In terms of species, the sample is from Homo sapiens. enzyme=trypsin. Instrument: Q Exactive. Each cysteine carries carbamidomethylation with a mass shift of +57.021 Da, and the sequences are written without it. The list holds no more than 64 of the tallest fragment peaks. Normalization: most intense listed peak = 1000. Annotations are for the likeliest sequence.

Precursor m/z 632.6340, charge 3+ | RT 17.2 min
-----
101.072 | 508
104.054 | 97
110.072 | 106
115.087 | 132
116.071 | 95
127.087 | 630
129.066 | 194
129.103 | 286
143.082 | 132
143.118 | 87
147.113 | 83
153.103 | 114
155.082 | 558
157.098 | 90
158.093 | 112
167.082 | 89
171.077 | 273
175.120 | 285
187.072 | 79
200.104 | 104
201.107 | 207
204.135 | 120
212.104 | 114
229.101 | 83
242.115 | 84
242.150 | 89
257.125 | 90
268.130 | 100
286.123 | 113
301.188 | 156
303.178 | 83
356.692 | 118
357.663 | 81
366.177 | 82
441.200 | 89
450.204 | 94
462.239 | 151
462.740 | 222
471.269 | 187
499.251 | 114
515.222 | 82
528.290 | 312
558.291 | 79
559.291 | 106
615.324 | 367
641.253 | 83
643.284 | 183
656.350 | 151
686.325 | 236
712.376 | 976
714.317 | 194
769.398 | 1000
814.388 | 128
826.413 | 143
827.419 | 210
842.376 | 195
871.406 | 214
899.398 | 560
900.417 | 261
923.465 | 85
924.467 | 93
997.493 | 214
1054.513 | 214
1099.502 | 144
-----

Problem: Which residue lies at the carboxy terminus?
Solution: Arginine (R).

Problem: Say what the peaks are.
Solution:
ion	m/z
imm. Q	101.072
imm. M	104.054
internal GP-CO	127.087
internal AG	129.066
internal GP	155.082
y1-NH3	158.093
y1	175.120
internal GE	187.072
internal AQ	200.104
internal PM-CO	201.107
internal PM	229.101
internal GPS	242.115
internal GAQ	257.125
internal GPM	286.123
y3	303.178
y8²⁺	356.692
b8²⁺	357.663
b10-H2O²⁺	441.200
b10²⁺	450.204
y5	471.269
y11²⁺	499.251
b5	515.222
y6	528.290
y7	615.324
b7	643.284
a8	686.325
y8	712.376
b8	714.317
y9	769.398
a9	814.388
b9	842.376
a10	871.406
b10	899.398
y11	997.493
y12	1054.513

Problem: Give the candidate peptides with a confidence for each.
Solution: GDRGEAGAQGPMGPSGPAGAR
Match probability: 0.99
Alternative assignments: none close